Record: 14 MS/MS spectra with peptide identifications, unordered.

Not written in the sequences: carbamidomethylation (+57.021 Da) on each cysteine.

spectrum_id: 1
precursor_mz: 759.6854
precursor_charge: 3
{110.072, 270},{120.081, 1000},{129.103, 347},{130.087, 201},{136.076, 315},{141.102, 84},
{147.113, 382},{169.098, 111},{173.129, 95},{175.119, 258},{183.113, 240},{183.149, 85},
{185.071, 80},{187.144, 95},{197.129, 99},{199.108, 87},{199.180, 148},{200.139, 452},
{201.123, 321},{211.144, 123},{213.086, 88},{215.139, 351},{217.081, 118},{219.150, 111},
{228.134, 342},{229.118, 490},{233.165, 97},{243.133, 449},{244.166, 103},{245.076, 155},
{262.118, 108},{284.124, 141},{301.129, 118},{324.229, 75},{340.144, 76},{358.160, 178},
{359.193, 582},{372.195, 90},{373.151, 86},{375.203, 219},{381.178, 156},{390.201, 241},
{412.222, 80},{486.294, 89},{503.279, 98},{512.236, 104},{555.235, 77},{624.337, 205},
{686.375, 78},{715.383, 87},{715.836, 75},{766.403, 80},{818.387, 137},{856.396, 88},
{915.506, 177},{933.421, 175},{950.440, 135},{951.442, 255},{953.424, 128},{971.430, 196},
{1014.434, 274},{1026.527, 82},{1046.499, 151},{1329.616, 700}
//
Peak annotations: 120.08 = immonium F, 1329.62 = y12, 359.19 = y3, 229.12 = b2, 147.11 = y1, 129.10 = y1-H2O, 201.12 = a2, 951.44 = y17-H2O++, 375.20 = internal FNL, 130.09 = y1-NH3, 358.16 = b3, 933.42 = y8, 1046.50 = y9, 284.12 = internal PGE, 818.39 = y7, 512.24 = internal PGELD, 715.84 = y13++
Putative peptide: LDEFNLDTPGELDSEKDPDK (prob. 0.90)

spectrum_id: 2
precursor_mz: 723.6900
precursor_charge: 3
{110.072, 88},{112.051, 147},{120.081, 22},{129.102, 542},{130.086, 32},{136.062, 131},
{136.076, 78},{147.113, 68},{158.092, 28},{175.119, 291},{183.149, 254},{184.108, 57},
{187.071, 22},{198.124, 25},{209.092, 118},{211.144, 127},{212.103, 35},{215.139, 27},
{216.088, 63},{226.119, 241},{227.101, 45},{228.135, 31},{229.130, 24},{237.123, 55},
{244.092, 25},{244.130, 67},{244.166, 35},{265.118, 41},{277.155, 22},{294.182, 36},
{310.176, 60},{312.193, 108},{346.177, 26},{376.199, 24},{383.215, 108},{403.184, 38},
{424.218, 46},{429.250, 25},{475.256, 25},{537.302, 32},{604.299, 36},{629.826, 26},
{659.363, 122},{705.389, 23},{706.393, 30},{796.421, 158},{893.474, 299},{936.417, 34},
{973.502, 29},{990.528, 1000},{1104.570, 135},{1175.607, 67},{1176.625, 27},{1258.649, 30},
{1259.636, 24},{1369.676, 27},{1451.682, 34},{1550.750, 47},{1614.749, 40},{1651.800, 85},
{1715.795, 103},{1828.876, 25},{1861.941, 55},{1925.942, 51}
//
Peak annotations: 990.53 = y8, 893.47 = y7, 175.12 = y1, 183.15 = internal PL-CO, 226.12 = b2-H2O, 796.42 = y6, 1104.57 = y9, 211.14 = internal PL, 659.36 = y5, 383.22 = y3, 312.19 = internal PLT, 1715.80 = y14, 110.07 = immonium H, 1651.80 = y14-CH4SO, 136.08 = immonium Y, 1175.61 = y10, 244.13 = b2, 184.11 = internal NP-CO, 237.12 = internal TY-CO, 1861.94 = y16-CH4SO, 1925.94 = y16, 1550.75 = y13-CH4SO, 424.22 = b7++, 227.10 = b2-NH3, 265.12 = internal TY, 1614.75 = y13, 604.30 = internal PLTYE, 294.18 = internal PLT-H2O, 212.10 = internal NP, 1451.68 = y12, 537.30 = b5-H2O, 1258.65 = y11-CH4SO, 973.50 = y8-NH3, 158.09 = y1-NH3, 215.14 = internal LT, 1828.88 = y15, 475.26 = internal PLTY, 277.16 = internal YI
Putative peptide: DKPLTYEM[+15.9949]ANPPHYIAHR (prob. 0.98)

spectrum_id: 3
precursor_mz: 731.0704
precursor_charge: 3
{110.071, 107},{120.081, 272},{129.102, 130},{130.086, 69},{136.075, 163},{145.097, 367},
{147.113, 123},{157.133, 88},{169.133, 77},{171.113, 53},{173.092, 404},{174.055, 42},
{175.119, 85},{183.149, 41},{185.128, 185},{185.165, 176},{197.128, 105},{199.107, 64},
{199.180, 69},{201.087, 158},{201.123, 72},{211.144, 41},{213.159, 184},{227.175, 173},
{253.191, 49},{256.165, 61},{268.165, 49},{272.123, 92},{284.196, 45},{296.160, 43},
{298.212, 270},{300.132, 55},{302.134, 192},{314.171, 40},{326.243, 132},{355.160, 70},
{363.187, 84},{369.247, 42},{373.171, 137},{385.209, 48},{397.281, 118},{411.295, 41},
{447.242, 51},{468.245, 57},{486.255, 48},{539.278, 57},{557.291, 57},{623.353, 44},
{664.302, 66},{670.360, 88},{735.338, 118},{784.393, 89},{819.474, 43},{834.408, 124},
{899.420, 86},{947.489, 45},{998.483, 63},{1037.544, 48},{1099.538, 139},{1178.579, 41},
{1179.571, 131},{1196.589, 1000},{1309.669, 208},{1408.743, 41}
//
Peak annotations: 1196.59 = y11, 173.09 = b2, 145.10 = a2, 298.21 = internal LAL, 1309.67 = y12, 302.13 = b3, 185.13 = internal AL, 213.16 = internal LV, 185.17 = internal LV-CO, 227.18 = internal LL, 201.09 = internal AE, 1099.54 = y10, 373.17 = b4, 326.24 = internal LLV, 1179.57 = y11-NH3, 129.10 = y1-H2O, 147.11 = y1, 397.28 = internal ALLV, 110.07 = immonium H, 272.12 = internal AEA, 784.39 = y7, 157.13 = internal AL-CO, 899.42 = y8, 363.19 = y3, 201.12 = internal TV, 355.16 = b4-H2O, 130.09 = y1-NH3, 199.18 = internal LL-CO, 664.30 = internal PTVDNH, 199.11 = internal PT, 998.48 = y9, 256.17 = internal ALA, 539.28 = b6-H2O, 468.25 = b5-H2O, 557.29 = b6, 171.11 = internal AV, 486.26 = b5, 385.21 = internal AEAL, 296.16 = internal EAL-H2O, 369.25 = internal ALAL, 411.30 = internal LALL, 183.15 = internal LP-CO, 1408.74 = y13, 1178.58 = y11-H2O, 211.14 = internal LP, 314.17 = internal EAL
Putative peptide: TAEALALLVLPTVDNHAVSEK (prob. 0.99)

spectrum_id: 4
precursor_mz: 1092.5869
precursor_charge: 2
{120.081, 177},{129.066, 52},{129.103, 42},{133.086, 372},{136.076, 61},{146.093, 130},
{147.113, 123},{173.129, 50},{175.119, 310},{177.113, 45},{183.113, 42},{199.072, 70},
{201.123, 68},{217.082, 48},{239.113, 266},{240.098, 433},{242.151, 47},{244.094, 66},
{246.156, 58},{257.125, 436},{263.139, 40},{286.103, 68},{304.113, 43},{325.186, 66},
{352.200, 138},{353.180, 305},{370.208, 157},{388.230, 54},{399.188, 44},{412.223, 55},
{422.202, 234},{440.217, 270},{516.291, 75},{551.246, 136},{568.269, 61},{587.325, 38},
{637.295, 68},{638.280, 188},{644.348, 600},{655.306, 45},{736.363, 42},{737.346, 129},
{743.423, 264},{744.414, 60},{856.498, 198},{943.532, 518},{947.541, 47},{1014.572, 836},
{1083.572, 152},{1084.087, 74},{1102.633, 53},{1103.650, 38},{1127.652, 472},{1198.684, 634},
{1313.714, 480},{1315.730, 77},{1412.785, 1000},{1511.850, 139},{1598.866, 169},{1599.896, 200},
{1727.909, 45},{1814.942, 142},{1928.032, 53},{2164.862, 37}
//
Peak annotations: 1412.79 = y15, 1014.57 = y11, 1198.68 = y13, 644.35 = y7, 943.53 = y10, 1313.71 = y14, 1127.65 = y12, 257.13 = b2, 240.10 = b2-NH3, 175.12 = y1, 353.18 = b3-NH3, 440.22 = b4-NH3, 239.11 = b2-H2O, 743.42 = y8, 856.50 = y9, 1598.87 = y17, 370.21 = b3, 1083.57 = precursor-H2O++, 1814.94 = y19, 1511.85 = y16, 352.20 = b3-H2O, 516.29 = y5, 199.07 = internal SE-H2O, 286.10 = internal SES-H2O, 201.12 = internal LS, 568.27 = b5-H2O, 246.16 = y2, 388.23 = y4, 1928.03 = y20, 129.07 = internal GA, 173.13 = internal LS-CO, 217.08 = internal SE, 242.15 = internal QL, 655.31 = b6-H2O, 1727.91 = y18, 304.11 = internal SES, 183.11 = internal LS-H2O, 587.33 = y6
Putative peptide: QQLSESVVDALASLVGAQAAAR (prob. 0.99)

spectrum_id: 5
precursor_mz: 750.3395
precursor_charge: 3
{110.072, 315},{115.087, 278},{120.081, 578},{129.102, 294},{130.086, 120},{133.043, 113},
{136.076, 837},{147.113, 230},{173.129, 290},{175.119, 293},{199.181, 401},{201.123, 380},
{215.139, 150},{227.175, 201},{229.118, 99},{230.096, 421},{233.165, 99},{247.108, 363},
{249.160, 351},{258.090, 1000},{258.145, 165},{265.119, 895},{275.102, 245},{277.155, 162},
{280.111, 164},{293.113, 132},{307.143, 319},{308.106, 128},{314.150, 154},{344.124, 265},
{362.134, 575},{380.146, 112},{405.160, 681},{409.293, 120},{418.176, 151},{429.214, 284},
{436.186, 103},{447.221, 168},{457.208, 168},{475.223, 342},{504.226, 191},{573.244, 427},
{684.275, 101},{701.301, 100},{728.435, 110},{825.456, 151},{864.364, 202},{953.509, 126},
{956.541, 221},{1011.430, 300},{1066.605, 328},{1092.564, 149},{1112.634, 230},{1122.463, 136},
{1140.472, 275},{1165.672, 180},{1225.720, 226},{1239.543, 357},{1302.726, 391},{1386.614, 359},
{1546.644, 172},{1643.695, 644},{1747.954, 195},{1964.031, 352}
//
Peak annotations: 258.09 = internal PC, 265.12 = a2, 136.08 = immonium Y, 405.16 = internal PCF, 1643.70 = y12, 120.08 = immonium F, 362.13 = b3-H2O, 573.24 = y4, 230.10 = internal PC-CO, 199.18 = internal LI-CO, 201.12 = internal SL, 1386.61 = y10, 1239.54 = y9, 307.14 = y2, 110.07 = immonium H, 1011.43 = y7, 129.10 = y1-H2O, 173.13 = internal SL-CO, 1140.47 = y8, 275.10 = b2-H2O, 147.11 = y1, 864.36 = y6, 227.18 = internal LI, 504.23 = internal PCFV, 1546.64 = y11, 280.11 = internal CF-CO, 418.18 = y3-H2O, 1122.46 = y8-H2O, 293.11 = b2, 308.11 = internal CF, 130.09 = y1-NH3, 133.04 = immonium C(cam), 380.15 = b3, 436.19 = y3, 684.28 = y5-NH3, 701.30 = y5, 229.12 = internal VE
Putative peptide: EYSLIPCFVEFYQHECK (prob. 0.99)

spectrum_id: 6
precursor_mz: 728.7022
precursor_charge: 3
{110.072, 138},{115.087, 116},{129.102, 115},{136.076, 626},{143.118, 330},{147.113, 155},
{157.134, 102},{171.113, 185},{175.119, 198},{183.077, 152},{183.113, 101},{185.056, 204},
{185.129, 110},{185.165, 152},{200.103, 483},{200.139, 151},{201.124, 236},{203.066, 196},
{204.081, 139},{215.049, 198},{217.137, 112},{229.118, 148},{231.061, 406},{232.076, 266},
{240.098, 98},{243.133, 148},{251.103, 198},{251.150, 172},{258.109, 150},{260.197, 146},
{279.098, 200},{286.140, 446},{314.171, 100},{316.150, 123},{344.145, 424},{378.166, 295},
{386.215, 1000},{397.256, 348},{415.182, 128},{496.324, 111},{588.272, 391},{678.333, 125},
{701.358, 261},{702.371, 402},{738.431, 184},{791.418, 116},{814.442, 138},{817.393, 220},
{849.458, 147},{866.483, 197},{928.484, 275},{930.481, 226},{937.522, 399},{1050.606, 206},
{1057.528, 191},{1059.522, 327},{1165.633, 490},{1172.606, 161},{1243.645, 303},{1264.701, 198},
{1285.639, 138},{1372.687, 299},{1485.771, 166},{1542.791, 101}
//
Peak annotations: 136.08 = immonium Y, 1165.63 = y10, 344.15 = b3, 231.06 = b2, 937.52 = y8, 397.26 = y3, 378.17 = internal VDY, 1050.61 = y9, 1264.70 = y11, 866.48 = y7, 203.07 = a2, 738.43 = y6, 147.11 = y1, 849.46 = y7-NH3, 260.20 = y2, 110.07 = immonium H, 415.18 = b4, 316.15 = a3, 129.10 = y1-H2O, 496.32 = y4, 1542.79 = y13
Putative peptide: DDIAQVDYVDLAQNQVHLK (prob. 0.99)

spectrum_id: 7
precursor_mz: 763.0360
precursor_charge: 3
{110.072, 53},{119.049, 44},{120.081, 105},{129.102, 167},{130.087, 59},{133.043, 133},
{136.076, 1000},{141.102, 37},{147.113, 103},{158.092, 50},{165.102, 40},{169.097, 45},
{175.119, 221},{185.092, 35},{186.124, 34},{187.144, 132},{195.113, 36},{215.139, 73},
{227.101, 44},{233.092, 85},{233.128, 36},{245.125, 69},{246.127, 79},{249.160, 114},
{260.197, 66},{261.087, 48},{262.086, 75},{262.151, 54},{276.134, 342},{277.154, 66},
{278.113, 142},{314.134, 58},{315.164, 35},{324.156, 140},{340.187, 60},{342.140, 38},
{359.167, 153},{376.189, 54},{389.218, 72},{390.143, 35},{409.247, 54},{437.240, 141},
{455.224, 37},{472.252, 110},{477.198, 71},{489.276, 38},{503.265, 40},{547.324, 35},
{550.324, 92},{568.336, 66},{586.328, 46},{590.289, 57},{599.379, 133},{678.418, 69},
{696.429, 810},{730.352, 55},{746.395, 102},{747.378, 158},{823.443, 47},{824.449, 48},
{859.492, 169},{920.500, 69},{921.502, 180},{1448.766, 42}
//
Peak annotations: 136.08 = immonium Y, 696.43 = y6, 859.49 = y7, 129.10 = y1-H2O, 278.11 = b2, 437.24 = internal PPEI, 324.16 = internal PPE, 599.38 = y5, 187.14 = y3++, 249.16 = internal YL-CO, 147.11 = y1, 550.32 = internal PPEIL, 262.09 = internal NM[+15.9949], 477.20 = internal PSEY, 678.42 = y6-H2O, 260.20 = y2, 277.15 = internal YL, 340.19 = internal PEI, 130.09 = y1-NH3, 314.13 = internal PSE, 261.09 = b2-NH3, 227.10 = internal PE, 1448.77 = y12, 195.11 = internal PP, 185.09 = internal PS, 186.12 = internal GK
Putative peptide: YNNM[+15.9949]DGKPSEYLYPPEILK (prob. 0.90)

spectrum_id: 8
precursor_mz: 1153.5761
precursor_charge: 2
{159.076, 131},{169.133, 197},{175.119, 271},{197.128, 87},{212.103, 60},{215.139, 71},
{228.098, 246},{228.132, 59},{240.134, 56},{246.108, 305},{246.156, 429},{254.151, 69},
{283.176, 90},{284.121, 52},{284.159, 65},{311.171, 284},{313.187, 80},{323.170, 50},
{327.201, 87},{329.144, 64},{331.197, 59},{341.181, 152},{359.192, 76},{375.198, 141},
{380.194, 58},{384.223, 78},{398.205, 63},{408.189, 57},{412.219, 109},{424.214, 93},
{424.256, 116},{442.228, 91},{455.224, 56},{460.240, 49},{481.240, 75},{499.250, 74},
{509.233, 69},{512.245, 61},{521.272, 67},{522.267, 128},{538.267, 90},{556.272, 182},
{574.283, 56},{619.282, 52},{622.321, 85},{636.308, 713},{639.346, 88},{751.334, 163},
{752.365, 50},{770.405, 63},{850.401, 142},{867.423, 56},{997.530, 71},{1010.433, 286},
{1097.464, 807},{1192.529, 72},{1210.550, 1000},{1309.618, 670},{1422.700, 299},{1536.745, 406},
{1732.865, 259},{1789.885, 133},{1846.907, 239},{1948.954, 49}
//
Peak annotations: 1210.55 = y10, 1097.46 = y9, 636.31 = y5, 1309.62 = y11, 246.16 = y2, 1536.75 = y13, 246.11 = b3, 1422.70 = y12, 1010.43 = y8, 311.17 = internal PVN, 175.12 = y1, 1732.87 = y15, 228.10 = b3-H2O, 1846.91 = y17, 169.13 = internal PV-CO, 556.27 = b7-H2O, 751.33 = y6, 341.18 = b4-H2O, 850.40 = y7, 375.20 = y3, 1789.89 = y16, 159.08 = b2, 522.27 = y4, 424.26 = internal PVNL, 442.23 = b5-H2O, 197.13 = internal PV, 327.20 = internal VNL, 359.19 = b4, 499.25 = b6-H2O, 1192.53 = y10-H2O, 215.14 = internal LT, 997.53 = b11, 254.15 = internal GPV, 329.14 = internal VDN, 770.41 = b9, 212.10 = internal GGP, 331.20 = a4, 228.13 = internal NL, 867.42 = b10-NH3, 574.28 = b7, 619.28 = y5-NH3, 460.24 = b5
Putative peptide: TGSLTGGPVNLVLSCVDNFEAR (prob. 0.99)

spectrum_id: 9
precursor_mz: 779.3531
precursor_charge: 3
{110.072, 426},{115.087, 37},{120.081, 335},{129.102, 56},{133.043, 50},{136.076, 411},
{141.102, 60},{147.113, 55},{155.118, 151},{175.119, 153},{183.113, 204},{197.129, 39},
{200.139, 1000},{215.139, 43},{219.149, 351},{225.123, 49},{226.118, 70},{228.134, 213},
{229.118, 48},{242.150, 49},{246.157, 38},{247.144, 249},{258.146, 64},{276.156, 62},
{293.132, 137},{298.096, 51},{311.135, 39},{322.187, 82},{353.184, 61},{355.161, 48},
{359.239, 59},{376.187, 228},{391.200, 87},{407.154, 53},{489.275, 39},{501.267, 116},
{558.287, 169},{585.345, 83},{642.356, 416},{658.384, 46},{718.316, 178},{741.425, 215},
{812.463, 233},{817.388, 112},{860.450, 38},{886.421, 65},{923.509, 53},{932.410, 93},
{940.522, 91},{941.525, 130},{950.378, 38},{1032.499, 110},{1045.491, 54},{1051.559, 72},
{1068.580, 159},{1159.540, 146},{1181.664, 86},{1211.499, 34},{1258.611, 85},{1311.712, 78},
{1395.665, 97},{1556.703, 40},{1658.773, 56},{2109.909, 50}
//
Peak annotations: 200.14 = a2, 110.07 = immonium H, 136.08 = immonium Y, 120.08 = immonium F, 228.13 = b2, 718.32 = y6, 558.29 = y5, 1159.54 = y10, 501.27 = y4, 817.39 = y7, 1395.67 = y12, 932.41 = y8, 391.20 = b3, 1258.61 = y11, 226.12 = internal PQ, 258.15 = y2-H2O, 276.16 = y2, 129.10 = y1-H2O, 147.11 = y1, 1045.49 = y9, 407.15 = internal YEN, 298.10 = internal CH, 133.04 = immonium C(cam), 355.16 = internal PQE, 229.12 = internal LD
Putative peptide: NLYENFCHVNLDVCGPQEK (prob. 0.99)

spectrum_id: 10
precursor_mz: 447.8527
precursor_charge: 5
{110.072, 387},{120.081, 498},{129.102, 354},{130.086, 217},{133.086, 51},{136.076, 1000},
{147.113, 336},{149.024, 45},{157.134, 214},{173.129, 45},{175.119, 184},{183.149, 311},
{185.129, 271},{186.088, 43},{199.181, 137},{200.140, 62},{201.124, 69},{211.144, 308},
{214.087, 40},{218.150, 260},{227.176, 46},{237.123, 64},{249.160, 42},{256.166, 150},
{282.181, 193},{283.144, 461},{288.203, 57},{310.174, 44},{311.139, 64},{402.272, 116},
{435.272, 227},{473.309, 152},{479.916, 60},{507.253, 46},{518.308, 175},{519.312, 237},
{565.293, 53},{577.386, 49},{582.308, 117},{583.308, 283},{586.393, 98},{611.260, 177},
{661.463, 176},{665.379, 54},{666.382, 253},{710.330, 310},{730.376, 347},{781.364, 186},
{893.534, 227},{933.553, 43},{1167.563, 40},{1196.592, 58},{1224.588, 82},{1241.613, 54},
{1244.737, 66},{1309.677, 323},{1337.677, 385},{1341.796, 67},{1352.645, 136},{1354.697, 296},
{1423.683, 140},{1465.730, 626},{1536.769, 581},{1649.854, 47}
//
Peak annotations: 1465.73 = b13, 1536.77 = b14, 110.07 = immonium H, 1337.68 = b12, 129.10 = y1-H2O, 147.11 = y1, 1309.68 = a12, 218.15 = y2, 130.09 = y1-NH3, 473.31 = y5, 256.17 = internal LAA, 402.27 = y4, 586.39 = y6, 201.12 = y2-NH3, 200.14 = y2-H2O, 565.29 = b10++, 1649.85 = b15
Putative peptide: LGQHSLQLHDAHQALLAALAK (prob. 0.90)

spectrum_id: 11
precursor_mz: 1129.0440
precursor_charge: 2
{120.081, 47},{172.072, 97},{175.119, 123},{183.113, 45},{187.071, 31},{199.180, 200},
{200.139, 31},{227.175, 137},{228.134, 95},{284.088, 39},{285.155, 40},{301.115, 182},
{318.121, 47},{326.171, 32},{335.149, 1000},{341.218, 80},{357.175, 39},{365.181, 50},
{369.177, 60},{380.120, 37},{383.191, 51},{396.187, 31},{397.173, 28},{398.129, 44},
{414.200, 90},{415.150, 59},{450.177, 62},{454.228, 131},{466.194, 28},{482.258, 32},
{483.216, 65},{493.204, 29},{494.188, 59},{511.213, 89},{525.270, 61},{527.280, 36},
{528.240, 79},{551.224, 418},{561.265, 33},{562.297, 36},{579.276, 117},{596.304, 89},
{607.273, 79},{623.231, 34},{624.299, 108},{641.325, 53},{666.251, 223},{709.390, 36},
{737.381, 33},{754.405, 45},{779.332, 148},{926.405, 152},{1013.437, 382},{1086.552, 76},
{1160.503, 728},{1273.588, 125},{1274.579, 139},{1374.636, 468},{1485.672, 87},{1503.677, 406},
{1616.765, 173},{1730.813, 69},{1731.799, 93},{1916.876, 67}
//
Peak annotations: 335.15 = y2, 1160.50 = y9, 1374.64 = y11, 551.22 = y4, 1503.68 = y12, 1013.44 = y8, 666.25 = y5, 199.18 = a2, 301.12 = internal NGE, 1616.77 = y13, 926.41 = y7, 779.33 = y6, 227.18 = b2, 1273.59 = y10, 175.12 = y1, 624.30 = b6-NH3, 172.07 = internal NG, 228.13 = internal LN, 414.20 = internal LNGE, 1485.67 = y12-H2O, 341.22 = b3, 1730.81 = y14, 1916.88 = y16, 450.18 = y3, 641.33 = b6, 318.12 = y2-NH3, 120.08 = immonium F, 754.41 = b7, 285.16 = internal LNG, 357.18 = internal ENL, 527.28 = b5, 737.38 = b7-NH3, 200.14 = internal LN-CO, 187.07 = internal GE
Putative peptide: LLNGENLETIFSFLDTDCR (prob. 0.99)

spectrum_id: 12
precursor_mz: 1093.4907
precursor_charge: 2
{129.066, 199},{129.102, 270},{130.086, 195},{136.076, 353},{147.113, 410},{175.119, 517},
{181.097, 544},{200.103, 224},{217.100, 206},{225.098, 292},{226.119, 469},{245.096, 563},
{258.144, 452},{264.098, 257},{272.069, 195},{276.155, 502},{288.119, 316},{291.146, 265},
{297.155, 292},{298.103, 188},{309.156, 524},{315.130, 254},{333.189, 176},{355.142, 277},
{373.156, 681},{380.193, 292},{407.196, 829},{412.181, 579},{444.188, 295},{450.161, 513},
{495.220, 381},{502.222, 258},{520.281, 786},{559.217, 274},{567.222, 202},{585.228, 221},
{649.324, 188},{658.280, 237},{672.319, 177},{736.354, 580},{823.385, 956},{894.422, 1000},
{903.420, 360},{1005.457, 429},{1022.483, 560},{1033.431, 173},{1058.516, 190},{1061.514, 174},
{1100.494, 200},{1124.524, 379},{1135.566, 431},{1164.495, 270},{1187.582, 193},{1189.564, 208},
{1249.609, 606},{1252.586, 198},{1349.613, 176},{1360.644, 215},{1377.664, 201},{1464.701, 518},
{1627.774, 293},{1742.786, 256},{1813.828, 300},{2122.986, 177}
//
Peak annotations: 894.42 = y8, 823.39 = y7, 407.20 = y3, 520.28 = y4, 373.16 = b3, 1249.61 = y11, 736.35 = y6, 412.18 = internal PQAD, 245.10 = b2, 1022.48 = y9, 181.10 = b2-CH4SO, 309.16 = b3-CH4SO, 1464.70 = y13, 276.16 = y2, 226.12 = internal PQ, 258.14 = y2-H2O, 1135.57 = y10, 1005.46 = y9-NH3, 147.11 = y1, 495.22 = b5-CH4SO, 136.08 = immonium Y, 1813.83 = y16, 444.19 = b4, 1627.77 = y14, 297.16 = internal PQA, 380.19 = b4-CH4SO, 355.14 = b3-H2O, 559.22 = b5, 129.10 = y1-H2O, 1164.50 = b10, 1742.79 = y15, 315.13 = internal QAD, 658.28 = b6-CH4SO, 200.10 = internal QA, 1360.64 = y12-NH3, 217.10 = a2, 1377.66 = y12, 1100.49 = b10-CH4SO, 130.09 = y1-NH3, 649.32 = y5
Putative peptide: M[+15.9949]PQADYSQNLQASSELMEK (prob. 0.99)

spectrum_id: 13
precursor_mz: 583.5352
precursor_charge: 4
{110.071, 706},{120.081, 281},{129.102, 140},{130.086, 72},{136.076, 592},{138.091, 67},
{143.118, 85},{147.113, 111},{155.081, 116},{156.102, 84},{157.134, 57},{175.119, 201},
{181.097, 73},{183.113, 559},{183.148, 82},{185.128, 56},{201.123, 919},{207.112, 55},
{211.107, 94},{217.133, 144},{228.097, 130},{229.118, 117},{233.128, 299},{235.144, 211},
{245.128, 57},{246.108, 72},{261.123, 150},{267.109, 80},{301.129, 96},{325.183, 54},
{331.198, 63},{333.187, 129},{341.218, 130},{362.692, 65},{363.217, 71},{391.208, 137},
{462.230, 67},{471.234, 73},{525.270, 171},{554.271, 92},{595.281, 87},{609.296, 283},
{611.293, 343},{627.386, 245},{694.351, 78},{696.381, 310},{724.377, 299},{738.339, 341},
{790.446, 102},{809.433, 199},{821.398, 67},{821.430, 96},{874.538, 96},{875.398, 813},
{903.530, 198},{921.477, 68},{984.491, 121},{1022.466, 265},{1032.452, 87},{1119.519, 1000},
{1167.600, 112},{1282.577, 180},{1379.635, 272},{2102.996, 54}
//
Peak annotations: 1119.52 = y9, 201.12 = a2, 875.40 = y7, 110.07 = immonium H, 136.08 = immonium Y, 611.29 = internal PGVHYG, 738.34 = y6, 233.13 = internal PY-CO, 609.30 = y5, 120.08 = immonium F, 1379.64 = y11, 1022.47 = y8, 175.12 = y1, 1282.58 = y10, 525.27 = b10++, 261.12 = internal PY, 217.13 = internal PF-CO, 391.21 = internal PGVH, 333.19 = y3, 229.12 = b2, 155.08 = internal PG, 301.13 = internal HY, 211.11 = b2-H2O, 554.27 = internal PGVHY, 267.11 = internal HE, 471.23 = internal HYGL, 462.23 = y4, 821.40 = b8-H2O, 245.13 = internal PF, 2103.00 = y18
Putative peptide: EVPGVHYGLPYPFHEFETGR (prob. 0.99)

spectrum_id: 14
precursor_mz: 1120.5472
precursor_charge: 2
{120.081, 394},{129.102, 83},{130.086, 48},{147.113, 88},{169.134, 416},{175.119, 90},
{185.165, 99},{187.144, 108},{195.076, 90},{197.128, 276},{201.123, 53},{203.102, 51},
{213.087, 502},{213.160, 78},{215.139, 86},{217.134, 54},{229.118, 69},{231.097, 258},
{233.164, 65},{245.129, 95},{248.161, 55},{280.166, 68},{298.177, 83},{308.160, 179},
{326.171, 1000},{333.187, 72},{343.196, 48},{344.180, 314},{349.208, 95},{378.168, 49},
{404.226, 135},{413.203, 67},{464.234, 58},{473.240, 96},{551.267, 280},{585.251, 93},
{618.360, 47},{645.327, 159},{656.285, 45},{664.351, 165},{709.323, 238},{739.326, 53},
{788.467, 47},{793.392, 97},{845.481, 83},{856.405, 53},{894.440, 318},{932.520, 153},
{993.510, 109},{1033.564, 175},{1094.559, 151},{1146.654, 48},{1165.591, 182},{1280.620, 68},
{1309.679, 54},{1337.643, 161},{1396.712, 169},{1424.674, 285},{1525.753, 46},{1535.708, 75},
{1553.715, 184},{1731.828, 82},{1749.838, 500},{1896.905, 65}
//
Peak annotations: 326.17 = b3-H2O, 213.09 = b2-H2O, 1749.84 = y17, 169.13 = internal PV-CO, 120.08 = immonium F, 894.44 = y8, 344.18 = b3, 1424.67 = y14, 551.27 = y5, 197.13 = internal PV, 231.10 = b2, 1553.72 = y15, 1165.59 = y11, 664.35 = y6, 1337.64 = y13, 1094.56 = y10, 993.51 = y9, 187.14 = internal TI-CO, 793.39 = y7, 473.24 = b4-H2O, 245.13 = internal FP, 349.21 = y3, 585.25 = internal PVESGD, 147.11 = y1, 215.14 = internal TI, 129.10 = y1-H2O, 1731.83 = y17-H2O, 1535.71 = y15-H2O, 229.12 = internal VE, 1280.62 = y12, 413.20 = internal PVES, 1896.91 = y18, 464.23 = y4, 248.16 = y2, 217.13 = internal FP-CO, 201.12 = internal TV, 203.10 = a2, 130.09 = y1-NH3
Putative peptide: ETIFPVESGDATVTEISDTTK (prob. 0.99)

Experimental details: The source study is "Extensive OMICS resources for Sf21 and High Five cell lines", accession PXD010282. The study's record names Spodoptera frugiperda and Trichoplusia ni. Peptides were generated by digestion with trypsin. The software merged each recognised isotope cluster into one peak at charge 1.